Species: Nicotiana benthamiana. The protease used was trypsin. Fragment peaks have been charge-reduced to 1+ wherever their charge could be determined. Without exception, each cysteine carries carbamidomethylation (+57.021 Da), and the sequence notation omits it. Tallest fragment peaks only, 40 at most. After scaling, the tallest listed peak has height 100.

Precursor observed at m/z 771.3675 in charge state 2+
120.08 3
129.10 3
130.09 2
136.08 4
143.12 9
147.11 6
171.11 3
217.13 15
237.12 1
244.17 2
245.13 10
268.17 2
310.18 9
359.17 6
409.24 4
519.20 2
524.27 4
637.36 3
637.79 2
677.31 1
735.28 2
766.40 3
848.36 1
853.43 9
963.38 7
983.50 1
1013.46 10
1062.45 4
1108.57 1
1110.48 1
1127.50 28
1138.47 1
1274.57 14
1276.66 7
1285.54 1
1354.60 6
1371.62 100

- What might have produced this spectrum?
  GLPFNCSEIDVYK [0.99]

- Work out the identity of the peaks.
  1371.62 = y11 | 1127.50 = y9 | 217.13 = internal-PF-CO | 1274.57 = y10 | 1013.46 = y8 | 245.13 = internal-PF | 143.12 = a2 | 310.18 = y2 | 853.43 = y7 | 1354.60 = y11-NH3 | 359.17 = internal-PFN | 147.11 = y1 | 524.27 = y4 | 136.08 = Y immonium | 409.24 = y3 | 129.10 = y1-H2O | 120.08 = F immonium | 637.36 = y5 | 171.11 = b2 | 766.40 = y6 | 735.28 = internal-PFNCSE | 268.17 = b3 | 519.20 = internal-PFNC | 637.79 = y10 2+ | 130.09 = y1-NH3 | 677.31 = y11-H2O 2+ | 1110.48 = y9-NH3

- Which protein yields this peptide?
  Heterogeneous nuclear ribonucleoprotein H2 isoform X1 (LOC104223479, A0A1U7WF09, Nicotiana sylvestris), residues 65 to 77 (other genes whose proteins hold it: 2).

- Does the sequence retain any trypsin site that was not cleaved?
  Missed cleavages: none.

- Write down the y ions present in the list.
  y1, y2, y3, y4, y5, y6, y7, y8, y9, y10 and y11.